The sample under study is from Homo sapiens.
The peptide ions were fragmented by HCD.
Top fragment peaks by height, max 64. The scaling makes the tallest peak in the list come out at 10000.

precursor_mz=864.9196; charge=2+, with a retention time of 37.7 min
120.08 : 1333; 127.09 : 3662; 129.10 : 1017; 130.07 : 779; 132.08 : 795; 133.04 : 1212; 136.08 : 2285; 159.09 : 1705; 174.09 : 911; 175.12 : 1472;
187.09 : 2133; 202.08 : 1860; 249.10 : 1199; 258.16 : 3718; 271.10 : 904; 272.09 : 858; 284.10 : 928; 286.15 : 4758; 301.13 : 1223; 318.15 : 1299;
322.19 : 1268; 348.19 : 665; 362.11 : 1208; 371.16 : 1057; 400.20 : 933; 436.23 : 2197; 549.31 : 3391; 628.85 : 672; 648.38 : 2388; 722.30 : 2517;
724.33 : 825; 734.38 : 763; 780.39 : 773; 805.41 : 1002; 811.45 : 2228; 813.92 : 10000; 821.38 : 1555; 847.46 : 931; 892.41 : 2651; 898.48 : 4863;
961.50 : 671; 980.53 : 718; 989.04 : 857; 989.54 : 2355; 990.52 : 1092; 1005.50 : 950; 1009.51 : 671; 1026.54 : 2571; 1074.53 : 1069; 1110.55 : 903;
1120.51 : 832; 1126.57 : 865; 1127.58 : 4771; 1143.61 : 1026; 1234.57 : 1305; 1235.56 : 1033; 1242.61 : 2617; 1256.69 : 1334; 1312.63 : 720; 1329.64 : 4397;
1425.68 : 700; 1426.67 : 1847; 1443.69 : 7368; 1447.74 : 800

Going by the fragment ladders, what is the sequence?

The precursor appears at m/z 864.9196 with charge 2+; its neutral mass is 1727.825 Da.

Take water plus a proton (19.018) as the start and read the y series from the C-terminus:
y1 175.12: +156.10 = R
y2 322.19: +147.07 = F
y3 436.23: +114.04 = N
y4 549.31: +113.08 = L/I
y5 648.38: +99.07 = V
y6 811.45: +163.07 = Y
y7 898.48: +87.03 = S
y8 1026.54: +128.06 = Q
y9 1127.58: +101.04 = T
y10 1242.61: +115.03 = D
y11 1329.64: +87.03 = S
y12 1443.69: +114.05 = N
From the last y ion up to MH+: 285.14 = a mass that would fit E + R, or V + W

b series, read from the N-terminus, beginning at a proton (1.007):
b2 286.15: +285.14 = a mass that would fit E + R, or V + W
b3 400.20: +114.05 = N

What the steps support is [gap 285.14]NSDTQSYVLNFR; they leave the rest open. I and L are not distinguished.

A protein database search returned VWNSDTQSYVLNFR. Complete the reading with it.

Gap 285.14 -> VW (285.148)
Its calculated mass is 1727.827 Da, and the precursor gives 1727.825.

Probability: 0.99
Identified fragments: F immonium 120.08 | Y immonium 136.08 | W immonium 159.09 | int. NS-CO 174.09 | y1+ 175.12 | int. NS 202.08 | a2+ 258.16 | b2+ 286.15 | int. WN 301.13 | y2+ 322.19 | b3+ 400.20 | y3+ 436.23 | y4+ 549.31 | y5+ 648.38 | y6+ 811.45 | y7+ 898.48 | y8-NH3+ 1009.51 | y8+ 1026.54 | y9-NH3+ 1110.55 | y9+ 1127.58 | y10+ 1242.61 | y11+ 1329.64 | y12-H2O+ 1425.68 | y12-NH3+ 1426.67 | y12+ 1443.69
Probable second peptide in the scan: LAYFNDIAVGAVC(+57.02)C(+57.02)R, 2+, precursor 864.91. Ions: b3+ 348.19 | y6+ 722.30 | b6+ 724.33 | y7+ 821.38 | y8+ 892.41 | y9+ 1005.50 | y11+ 1234.57